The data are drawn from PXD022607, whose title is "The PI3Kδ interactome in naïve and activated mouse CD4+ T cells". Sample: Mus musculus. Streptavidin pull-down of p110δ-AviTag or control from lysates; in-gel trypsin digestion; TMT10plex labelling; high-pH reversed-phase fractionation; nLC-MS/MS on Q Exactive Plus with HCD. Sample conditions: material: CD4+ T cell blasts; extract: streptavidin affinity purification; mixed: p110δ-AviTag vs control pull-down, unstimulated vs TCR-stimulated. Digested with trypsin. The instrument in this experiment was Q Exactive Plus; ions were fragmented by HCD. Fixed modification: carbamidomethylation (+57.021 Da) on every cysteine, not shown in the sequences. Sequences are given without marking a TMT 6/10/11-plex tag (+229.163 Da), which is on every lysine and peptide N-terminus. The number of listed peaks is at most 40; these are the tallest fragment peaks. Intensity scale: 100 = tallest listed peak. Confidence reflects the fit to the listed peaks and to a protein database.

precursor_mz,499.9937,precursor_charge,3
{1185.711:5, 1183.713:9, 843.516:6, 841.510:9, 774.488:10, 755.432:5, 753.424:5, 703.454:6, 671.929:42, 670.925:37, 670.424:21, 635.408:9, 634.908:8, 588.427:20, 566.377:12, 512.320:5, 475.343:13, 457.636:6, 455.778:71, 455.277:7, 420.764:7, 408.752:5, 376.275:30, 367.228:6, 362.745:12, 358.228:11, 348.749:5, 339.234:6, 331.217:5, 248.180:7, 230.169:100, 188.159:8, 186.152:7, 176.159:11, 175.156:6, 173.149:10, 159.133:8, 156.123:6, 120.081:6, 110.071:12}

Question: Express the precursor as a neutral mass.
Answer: The m/z less the proton mass (1.00728), all multiplied by 3, is 1496.959 Da.

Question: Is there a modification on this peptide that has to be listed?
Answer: Modifications to report: none.

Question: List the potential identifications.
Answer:
* HKADIVK, probability 99%

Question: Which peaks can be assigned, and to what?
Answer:
y1 376.28
y2 475.34
y3 588.43
y4 703.45
y5 774.49
y6++ 566.38
b1 367.23
b2++ 362.75
b4++ 455.78
b5++ 512.32
a1 339.23
H immonium 110.07
tag ion 230.17

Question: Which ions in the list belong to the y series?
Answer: y1, y2, y3, y4, y5 and y6.

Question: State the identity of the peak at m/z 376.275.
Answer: It is y1 at m/z 376.275: the last residue (K), charge 1+.

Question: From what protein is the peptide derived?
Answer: WD repeat-containing protein 11 (Wdr11, Q8K1X1), residues 60 to 66.